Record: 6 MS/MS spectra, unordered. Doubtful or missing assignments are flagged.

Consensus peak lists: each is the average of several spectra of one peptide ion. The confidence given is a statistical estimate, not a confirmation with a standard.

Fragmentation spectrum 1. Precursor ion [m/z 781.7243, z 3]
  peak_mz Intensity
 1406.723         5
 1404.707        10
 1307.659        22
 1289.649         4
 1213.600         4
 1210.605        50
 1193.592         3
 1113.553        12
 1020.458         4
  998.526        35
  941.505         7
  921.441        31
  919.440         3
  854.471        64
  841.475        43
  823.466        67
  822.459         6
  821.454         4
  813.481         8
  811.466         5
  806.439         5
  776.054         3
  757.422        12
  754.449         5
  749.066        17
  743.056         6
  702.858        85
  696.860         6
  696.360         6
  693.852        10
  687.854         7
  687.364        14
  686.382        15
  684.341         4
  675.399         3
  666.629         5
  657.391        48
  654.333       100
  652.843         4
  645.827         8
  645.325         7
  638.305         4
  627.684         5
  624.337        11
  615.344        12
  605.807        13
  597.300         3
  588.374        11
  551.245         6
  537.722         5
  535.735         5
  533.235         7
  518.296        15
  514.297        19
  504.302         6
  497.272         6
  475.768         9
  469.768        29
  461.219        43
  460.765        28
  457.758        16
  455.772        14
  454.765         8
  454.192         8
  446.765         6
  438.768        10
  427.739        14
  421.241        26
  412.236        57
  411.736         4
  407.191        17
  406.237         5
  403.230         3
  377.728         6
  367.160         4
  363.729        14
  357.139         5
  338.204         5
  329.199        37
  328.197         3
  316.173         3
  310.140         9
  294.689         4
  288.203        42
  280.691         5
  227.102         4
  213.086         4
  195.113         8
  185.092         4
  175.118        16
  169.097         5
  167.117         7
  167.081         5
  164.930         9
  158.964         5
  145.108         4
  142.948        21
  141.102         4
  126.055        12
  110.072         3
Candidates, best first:
#1 (itraq4)-GNK(itraq4)S(ph)PSPPPDGSPAATPEIR - strong, 90%
#2 (itraq4)-GNK(itraq4)SPS(ph)PPPDGSPAATPEIR - very weak, 10%
These differ only in where the modification sits.
Theoretical neutral mass: 2342.1511 Da
Protein: Myc box-dependent-interacting protein 1 (Bin1, O08539)
Protein's organism: Mus musculus
Identified fragments (best match):
175.118	y1
288.203	y2
514.297	y4
615.344	y5
686.382	y6
757.422	y7
854.471	y8
427.739	y8^2
941.505	y9
998.526	y10
1113.553	y11
1210.605	y12
605.807	y12^2
1307.659	y13
654.333	y13^2
1404.707	y14
702.858	y14^2
316.173	b2
588.374	b3
294.689	b3^2
497.272	y4-NH3
1289.649	y13-H2O
645.325	y13-H2O^2
693.852	y14-H2O^2
657.391	b4-H3PO4
329.199	b4-H3PO4^2
754.449	b5-H3PO4
377.728	b5-H3PO4^2
841.475	b6-H3PO4
921.441	b6-H2O
421.241	b6-H3PO4^2
469.768	b7-H3PO4^2
518.296	b8-H3PO4^2
624.337	b10-H3PO4^2
652.843	b11-H3PO4^2
696.360	b12-H3PO4^2
749.066	p-H3PO4^3
776.054	p-NH3^3
141.102	int(PA-CO)
167.081	int(PS-H2O)
167.117	int(PP-CO)
169.097	int(PA)
185.092	int(PS)
195.113	int(PP)
213.086	int(PD)
227.102	int(PE)
310.140	int(PPD)
357.139	int(PDGS)
367.160	int(PPDG)
407.191	int(PPPD)
454.192	int(PPDGS)
551.245	int(PPPDGS)
145.108	intact tag
645.827	y13-H2O^2+i
696.860	b12-H3PO4^2+i

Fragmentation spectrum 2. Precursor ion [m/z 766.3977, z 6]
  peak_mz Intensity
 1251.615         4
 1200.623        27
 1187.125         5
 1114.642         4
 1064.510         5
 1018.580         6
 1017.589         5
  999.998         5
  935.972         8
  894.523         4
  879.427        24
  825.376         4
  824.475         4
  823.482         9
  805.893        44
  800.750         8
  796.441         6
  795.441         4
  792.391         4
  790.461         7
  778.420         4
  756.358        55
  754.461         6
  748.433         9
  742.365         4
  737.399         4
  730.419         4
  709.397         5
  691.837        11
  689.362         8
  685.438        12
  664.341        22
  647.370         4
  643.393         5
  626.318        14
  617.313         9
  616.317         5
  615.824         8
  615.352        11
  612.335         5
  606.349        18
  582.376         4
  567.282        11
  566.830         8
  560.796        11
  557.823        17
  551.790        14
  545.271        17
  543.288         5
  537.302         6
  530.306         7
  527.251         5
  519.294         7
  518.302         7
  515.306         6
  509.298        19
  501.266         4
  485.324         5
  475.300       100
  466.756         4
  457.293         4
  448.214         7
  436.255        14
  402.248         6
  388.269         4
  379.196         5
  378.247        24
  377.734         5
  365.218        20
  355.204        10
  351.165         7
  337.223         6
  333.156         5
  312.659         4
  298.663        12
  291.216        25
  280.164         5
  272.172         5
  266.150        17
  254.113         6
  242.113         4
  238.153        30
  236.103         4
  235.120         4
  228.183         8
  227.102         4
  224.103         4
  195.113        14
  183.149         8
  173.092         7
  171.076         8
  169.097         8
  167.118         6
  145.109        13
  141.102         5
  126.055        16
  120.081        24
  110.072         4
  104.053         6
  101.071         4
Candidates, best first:
#1 (itraq4)-RQAFTPSSTMMEVFLQEK(itraq4)PPAVATSTAAPPPPSS(ph)PLPSK(itraq4) - strong, 95%
Theoretical neutral mass: 4592.3425 Da
Protein: Ubiquitin-associated protein 2-like (Ubap2l, Q80X50)
Protein's organism: Mus musculus
Identified fragments:
291.216	y1
378.247	y2
475.300	y3
238.153	y3^2
685.438	y5
567.282	y9^2
615.824	y10^2
664.341	y11^2
647.370	b4
748.433	b5
466.756	b7^2
560.796	b9^2
1251.615	b10
626.318	b10^2
691.837	b11^2
756.358	b12^2
805.893	b13^2
879.427	b14^2
935.972	b15^2
999.998	b16^2
1064.510	b17^2
1200.623	b18^2
800.750	b18^3
457.293	y3-H2O
754.461	y6-H3PO4
377.734	y6-H3PO4^2
518.302	y9-H3PO4^2
566.830	y10-H3PO4^2
615.352	y11-H3PO4^2
730.419	b5-H2O
501.266	b8-H2O^2
551.790	b9-H2O^2
617.313	b10-H2O^2
141.102	int(PA-CO)
167.118	int(PP-CO)
169.097	int(PA)
173.092	int(AT)
195.113	int(PP)
266.150	int(PPA)
365.218	int(PPAV)
379.196	int(PPPS)
402.248	int(EK(itraq4))
436.255	int(PPAVA)
448.214	int(QAFT)
530.306	int(QEK(itraq4))
537.302	int(PPAVAT)
643.393	int(LQEK(itraq4))
101.071	imm. Q
104.053	imm. M
120.081	imm. F
145.109	intact tag
616.317	y10^2+i

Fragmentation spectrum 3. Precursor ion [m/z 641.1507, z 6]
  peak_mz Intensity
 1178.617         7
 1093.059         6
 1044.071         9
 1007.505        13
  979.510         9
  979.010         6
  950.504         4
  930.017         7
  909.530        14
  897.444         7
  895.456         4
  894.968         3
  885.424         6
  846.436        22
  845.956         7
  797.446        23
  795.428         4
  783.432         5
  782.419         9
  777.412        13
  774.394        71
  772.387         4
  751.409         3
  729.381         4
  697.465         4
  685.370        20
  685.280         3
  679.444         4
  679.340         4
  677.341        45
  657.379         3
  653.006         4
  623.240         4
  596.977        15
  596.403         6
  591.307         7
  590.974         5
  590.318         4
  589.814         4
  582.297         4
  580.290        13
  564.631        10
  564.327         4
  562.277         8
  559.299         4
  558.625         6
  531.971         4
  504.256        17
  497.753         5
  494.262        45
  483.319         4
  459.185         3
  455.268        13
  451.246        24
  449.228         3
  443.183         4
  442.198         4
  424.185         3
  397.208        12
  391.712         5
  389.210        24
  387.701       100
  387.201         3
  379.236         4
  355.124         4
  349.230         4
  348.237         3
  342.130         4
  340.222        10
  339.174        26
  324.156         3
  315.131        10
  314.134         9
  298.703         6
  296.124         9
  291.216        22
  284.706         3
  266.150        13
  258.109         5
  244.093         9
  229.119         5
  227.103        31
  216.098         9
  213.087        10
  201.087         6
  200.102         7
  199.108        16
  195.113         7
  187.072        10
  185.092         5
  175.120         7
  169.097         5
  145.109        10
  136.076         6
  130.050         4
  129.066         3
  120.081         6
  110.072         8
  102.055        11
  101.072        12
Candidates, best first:
#1 (itraq4)-RLS(ph)LTPDPEK(itraq4)GEPPALDPESQGGEAQPPEC(cam)K(itraq4) - strong, 85%
Theoretical neutral mass: 3840.8607 Da
Protein: FK506-binding protein 15 (Fkbp15, Q6P9Q6)
Protein's organism: Mus musculus
Identified fragments:
291.216	y1
451.246	y2
580.290	y3
677.341	y4
339.174	y4^2
774.394	y5
387.701	y5^2
795.428	b5
1007.505	b7
504.256	b7^2
846.436	b12^2
564.631	b12^3
894.968	b13^2
596.977	b13^3
979.010	b15^2
653.006	b15^3
1093.059	b17^2
562.277	y3-H2O
885.424	y6-NH3
483.319	b3-H3PO4
596.403	b4-H3PO4
298.703	b4-H3PO4^2
777.412	b5-H2O
349.230	b5-H3PO4^2
389.210	b5-H2O^2
909.530	b7-H3PO4
455.268	b7-H3PO4^2
797.446	b12-H3PO4^2
930.017	b15-H3PO4^2
1044.071	b17-H3PO4^2
979.510	a7
169.097	int(PA)
185.092	int(PD-CO)
187.072	int(GE)
195.113	int(PP)
199.108	int(TP)
200.102	int(AQ)
201.087	int(EA)
213.087	int(PD)
216.098	int(SQ)
227.103	int(PE)
229.119	int(LD)
244.093	int(GGE)
258.109	int(GEA)
266.150	int(PPA)
296.124	int(TPD-H2O)
314.134	int(TPD)
315.131	int(GGEA)
324.156	int(EPP)
342.130	int(DPE)
379.236	int(PPAL)
397.208	int(PALD)
442.198	int(PESQ)
494.262	int(PPALD)
591.307	int(PPALDP)
685.370	int(PEK(itraq4)GE)
782.419	int(PEK(itraq4)GEP)
101.072	imm. Q
102.055	imm. E
145.109	intact tag
783.432	int(PEK(itraq4)GEP)+i
895.456	b13^2+i

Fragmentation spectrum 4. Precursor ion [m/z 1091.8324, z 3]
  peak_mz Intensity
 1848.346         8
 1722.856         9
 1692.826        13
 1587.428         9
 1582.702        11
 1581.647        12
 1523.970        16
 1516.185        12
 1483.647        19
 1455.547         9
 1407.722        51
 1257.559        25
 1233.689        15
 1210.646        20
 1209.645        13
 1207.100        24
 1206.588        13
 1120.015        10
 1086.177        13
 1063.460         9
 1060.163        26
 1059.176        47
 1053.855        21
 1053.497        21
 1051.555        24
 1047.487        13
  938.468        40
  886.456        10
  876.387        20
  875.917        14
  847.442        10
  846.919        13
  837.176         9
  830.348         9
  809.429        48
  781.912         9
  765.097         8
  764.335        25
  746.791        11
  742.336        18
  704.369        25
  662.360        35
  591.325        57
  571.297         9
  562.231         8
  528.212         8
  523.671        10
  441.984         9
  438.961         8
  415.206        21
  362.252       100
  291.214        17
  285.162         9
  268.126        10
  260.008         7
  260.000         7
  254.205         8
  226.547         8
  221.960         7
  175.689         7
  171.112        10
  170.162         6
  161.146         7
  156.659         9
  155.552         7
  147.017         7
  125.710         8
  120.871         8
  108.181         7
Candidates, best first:
#1 (itraq4)-S(ph)NSFSDEREFSAPSTPTGTLEFAGGDAK(itraq4) - weak, 45%
#2 (itraq4)-SNS(ph)FSDEREFSAPSTPTGTLEFAGGDAK(itraq4) - very weak, 35%
#3 (itraq4)-SNSFS(ph)DEREFSAPSTPTGTLEFAGGDAK(itraq4) - very weak, 5%
These differ only in where the modification sits.
Identified fragments (best match):
291.214	y1
362.252	y2
591.325	y5
662.360	y6
809.429	y7
938.468	y8
1051.555	y9
1209.645	y11
1407.722	y13
704.369	y13^2
1692.826	y16
846.919	y16^2
1206.588	y22^2
1581.647	b12
415.206	b3-H3PO4
764.335	b6-H3PO4
746.791	b11-H2O^2
1483.647	b12-H3PO4
742.336	b12-H3PO4^2
1257.559	b22-H3PO4^2
1059.176	p-H3PO4^3
1086.177	p-NH3^3
1207.100	y22^2+i

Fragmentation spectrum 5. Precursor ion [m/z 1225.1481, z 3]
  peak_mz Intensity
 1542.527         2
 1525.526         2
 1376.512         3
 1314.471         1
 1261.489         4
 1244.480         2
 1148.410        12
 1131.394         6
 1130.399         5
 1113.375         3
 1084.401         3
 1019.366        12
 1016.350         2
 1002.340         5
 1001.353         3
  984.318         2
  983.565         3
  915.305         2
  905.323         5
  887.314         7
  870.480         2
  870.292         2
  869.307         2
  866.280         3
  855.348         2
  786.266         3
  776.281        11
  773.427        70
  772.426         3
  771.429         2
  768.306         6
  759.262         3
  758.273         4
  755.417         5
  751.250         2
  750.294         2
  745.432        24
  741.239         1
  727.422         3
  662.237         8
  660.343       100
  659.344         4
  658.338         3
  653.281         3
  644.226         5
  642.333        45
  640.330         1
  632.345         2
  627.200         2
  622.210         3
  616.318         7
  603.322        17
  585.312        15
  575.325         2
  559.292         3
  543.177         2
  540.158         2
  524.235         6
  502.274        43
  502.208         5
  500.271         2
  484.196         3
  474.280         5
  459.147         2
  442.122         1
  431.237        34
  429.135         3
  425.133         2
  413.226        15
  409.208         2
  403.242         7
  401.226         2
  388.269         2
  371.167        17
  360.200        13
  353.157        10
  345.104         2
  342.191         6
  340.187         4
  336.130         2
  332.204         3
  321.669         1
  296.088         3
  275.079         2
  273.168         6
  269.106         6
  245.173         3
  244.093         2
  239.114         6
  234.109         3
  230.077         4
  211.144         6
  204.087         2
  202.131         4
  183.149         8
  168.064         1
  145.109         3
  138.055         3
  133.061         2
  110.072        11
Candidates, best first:
#1 (itraq4)-GASAATGIPLES(ph)DEDSNDNDNDLENENC(cam)MHTN - strong, 85%
#2 (itraq4)-GASAATGIPLESDEDS(ph)NDNDNDLENENC(cam)MHTN - very weak, 15%
These differ only in where the modification sits.
Theoretical neutral mass: 3672.4223 Da
Protein: Ubiquitin carboxyl-terminal hydrolase 15 (Usp15, Q8R5H1)
Protein's organism: Mus musculus
Identified fragments (best match):
133.061	y1
234.109	y2
371.167	y3
502.208	y4
662.237	y5
776.281	y6
905.323	y7
1019.366	y8
1148.410	y9
1261.489	y10
1376.512	y11
202.131	b1
273.168	b2
360.200	b3
431.237	b4
502.274	b5
603.322	b6
660.343	b7
773.427	b8
870.480	b9
983.565	b10
353.157	y3-H2O
484.196	y4-H2O
644.226	y5-H2O
758.273	y6-H2O
759.262	y6-NH3
887.314	y7-H2O
1001.353	y8-H2O
1002.340	y8-NH3
1130.399	y9-H2O
342.191	b3-H2O
413.226	b4-H2O
585.312	b6-H2O
642.333	b7-H2O
755.417	b8-H2O
245.173	a2
332.204	a3
403.242	a4
474.280	a5
575.325	a6
632.345	a7
745.432	a8
183.149	int(IP-CO)
211.144	int(IP)
230.077	int(ND)
239.114	int(HT)
244.093	int(EN)
269.106	int(MH)
275.079	int(NC(cam))
340.187	int(PLE)
345.104	int(DND)
429.135	int(C(cam)MH)
459.147	int(NDND)
543.177	int(NC(cam)MH)
622.210	int(PLES(ph)D)
751.250	int(PLES(ph)DE)
110.072	imm. H
145.109	intact tag
1131.394	y9-H2O+i

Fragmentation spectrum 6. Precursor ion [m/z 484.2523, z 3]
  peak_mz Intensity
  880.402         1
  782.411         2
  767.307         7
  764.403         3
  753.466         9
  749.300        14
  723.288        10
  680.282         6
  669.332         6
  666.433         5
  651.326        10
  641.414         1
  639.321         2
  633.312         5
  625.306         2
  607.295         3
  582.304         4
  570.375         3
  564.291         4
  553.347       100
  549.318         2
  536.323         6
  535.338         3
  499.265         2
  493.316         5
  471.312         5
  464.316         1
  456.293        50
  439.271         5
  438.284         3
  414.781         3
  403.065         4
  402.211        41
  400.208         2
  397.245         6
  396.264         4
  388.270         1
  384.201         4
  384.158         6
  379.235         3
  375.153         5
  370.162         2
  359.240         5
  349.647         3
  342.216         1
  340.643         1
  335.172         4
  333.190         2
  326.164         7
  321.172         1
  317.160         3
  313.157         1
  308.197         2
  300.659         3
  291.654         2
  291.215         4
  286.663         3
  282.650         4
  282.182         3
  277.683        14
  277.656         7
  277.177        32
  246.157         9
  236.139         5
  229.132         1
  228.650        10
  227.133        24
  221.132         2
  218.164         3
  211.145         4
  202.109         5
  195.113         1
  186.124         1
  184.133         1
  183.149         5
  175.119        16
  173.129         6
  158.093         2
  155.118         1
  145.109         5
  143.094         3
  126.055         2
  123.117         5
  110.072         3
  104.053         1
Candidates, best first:
#1 (itraq4)-TSS(ph)PTSLPPLAR - very strong, 98%
Theoretical neutral mass: 1449.7350 Da
Protein: Eukaryotic translation initiation factor 4 gamma 3 (Eif4g3, Q80XI3)
Protein's organism: Mus musculus
Identified fragments:
175.119	y1
359.240	y3
456.293	y4
228.650	y4^2
553.347	y5
277.177	y5^2
666.433	y6
753.466	y7
246.157	b1
333.190	b2
158.093	y1-NH3
229.132	y2-NH3
342.216	y3-NH3
438.284	y4-H2O
439.271	y4-NH3
536.323	y5-NH3
402.211	b3-H3PO4
499.265	b4-H3PO4
680.282	b5-H2O
767.307	b6-H2O
880.402	b7-H2O
218.164	a1
183.149	int(LP-CO)
195.113	int(PP)
211.145	int(LP)
282.182	int(PLA)
308.197	int(LPP)
379.235	int(PPLA)
145.109	intact tag
277.683	y5^2+i

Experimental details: The specimen is from Mus musculus. Spectra were acquired by HCD fragmentation.